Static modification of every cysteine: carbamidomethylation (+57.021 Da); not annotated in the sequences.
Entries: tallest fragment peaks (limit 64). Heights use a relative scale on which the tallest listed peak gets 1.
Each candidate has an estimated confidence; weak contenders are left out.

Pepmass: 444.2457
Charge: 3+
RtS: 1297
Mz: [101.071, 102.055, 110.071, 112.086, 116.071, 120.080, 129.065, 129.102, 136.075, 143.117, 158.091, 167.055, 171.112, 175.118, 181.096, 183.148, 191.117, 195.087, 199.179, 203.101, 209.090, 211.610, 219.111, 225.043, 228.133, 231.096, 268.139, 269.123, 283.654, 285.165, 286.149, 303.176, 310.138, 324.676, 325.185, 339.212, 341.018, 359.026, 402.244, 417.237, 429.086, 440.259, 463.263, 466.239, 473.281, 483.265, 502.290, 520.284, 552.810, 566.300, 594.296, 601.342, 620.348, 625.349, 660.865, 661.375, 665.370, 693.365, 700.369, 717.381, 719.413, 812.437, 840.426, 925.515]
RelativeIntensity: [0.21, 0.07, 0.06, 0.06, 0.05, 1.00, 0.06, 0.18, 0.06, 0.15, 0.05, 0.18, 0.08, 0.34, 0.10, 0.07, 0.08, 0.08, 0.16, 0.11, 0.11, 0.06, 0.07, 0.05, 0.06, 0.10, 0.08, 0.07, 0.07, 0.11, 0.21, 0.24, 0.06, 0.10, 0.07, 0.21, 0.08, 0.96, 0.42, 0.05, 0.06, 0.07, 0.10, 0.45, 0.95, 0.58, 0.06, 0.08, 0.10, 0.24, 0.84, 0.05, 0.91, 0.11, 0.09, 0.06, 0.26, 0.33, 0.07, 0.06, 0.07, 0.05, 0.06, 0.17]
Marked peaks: 101.071 -> immonium Q, 102.055 -> a1, 112.086 -> immonium R-NH3, 120.080 -> immonium F, 143.117 -> int AV-CO, 158.091 -> y1-NH3, 171.112 -> int AV, 175.118 -> y1, 191.117 -> int FA-CO, 209.090 -> b2-H2O, 219.111 -> int FA, 228.133 -> int QV, 285.165 -> y2-H2O, 286.149 -> y2-NH3, 303.176 -> y2, 310.138 -> b3-H2O, 402.244 -> y3, 466.239 -> b4-H2O, 473.281 -> y4, 483.265 -> int PTRQ, 502.290 -> y8²⁺, 552.810 -> y9²⁺, 594.296 -> b5-H2O, 601.342 -> y10²⁺, 620.348 -> y5, 693.365 -> b6-H2O, 719.413 -> y6, 840.426 -> b7-H2O
Peptide matches:
  EPTRQVFAVQR (0.99)
Calculated monoisotopic mass: 1329.7153 Da
Precursor error: -0.0 ppm

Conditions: The sample originates from Homo sapiens. Conditions of this sample: material: urine; method: MStern blot, Q Exactive, 75 min gradient, DDA. The protease used was trypsin. Fragmentation technique: HCD.